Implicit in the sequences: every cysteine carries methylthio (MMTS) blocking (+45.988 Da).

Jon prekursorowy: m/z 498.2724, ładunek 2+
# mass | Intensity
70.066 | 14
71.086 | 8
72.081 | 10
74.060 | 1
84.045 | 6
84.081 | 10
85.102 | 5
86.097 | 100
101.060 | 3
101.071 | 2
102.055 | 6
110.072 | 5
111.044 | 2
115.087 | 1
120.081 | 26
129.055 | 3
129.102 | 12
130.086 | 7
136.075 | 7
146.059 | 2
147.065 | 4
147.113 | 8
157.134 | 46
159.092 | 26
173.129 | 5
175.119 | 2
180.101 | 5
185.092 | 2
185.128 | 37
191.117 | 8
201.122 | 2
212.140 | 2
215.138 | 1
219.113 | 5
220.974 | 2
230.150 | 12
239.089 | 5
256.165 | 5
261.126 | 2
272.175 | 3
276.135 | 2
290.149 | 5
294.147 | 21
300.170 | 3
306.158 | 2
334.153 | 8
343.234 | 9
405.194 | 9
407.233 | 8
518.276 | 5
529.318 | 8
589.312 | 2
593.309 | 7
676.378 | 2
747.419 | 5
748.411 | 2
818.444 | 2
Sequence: LAAFWLM[+15.9949]K - confident
Modifications: oxidation on M7
Elemental formula: C49H74N10O10S
Monoisotopic mass: 994.5310 Da
Precursor mass error: -0.8 ppm
Cleavages seen: 6 of 7
Protein's organism: Homo sapiens
What each peak is:
  147.113 y1 +K
  294.147 y2 +M[+15.9949]
  407.233 y3 +L
  593.309 y4 +W
  185.128 b2 +LA
  256.165 b3 +A
  589.312 b5 +FW
  129.102 y1-H2O
  130.086 y1-NH3
  230.150 y2-CH4SO
  276.135 y2-H2O
  343.234 y3-CH4SO
  676.378 y5-CH4SO
  747.419 y6-CH4SO
  157.134 a2
  191.117 internal AF-CO
  219.113 internal AF
  261.126 internal LM[+15.9949]
  272.175 internal WL-CO
  290.149 internal AAF
  300.170 internal WL
  306.158 internal FW-CO
  334.153 internal FW
  405.194 internal AFW
  518.276 internal AFWL
  84.081 immonium K-NH3
  86.097 immonium L/I
  120.081 immonium F
  159.092 immonium W

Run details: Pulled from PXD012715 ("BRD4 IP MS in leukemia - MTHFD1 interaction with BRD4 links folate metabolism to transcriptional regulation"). The sample analysed here came from Homo sapiens. Sample conditions: strain: MV4-11; material: nuclear extract of leukemia cells; treatment: anti-BRD4 pull-down; extract: BRD4 immunopurification, on-bead digest. The proteins were cleaved with trypsin. Fragmentation was carried out by HCD, with Q Exactive as the instrument.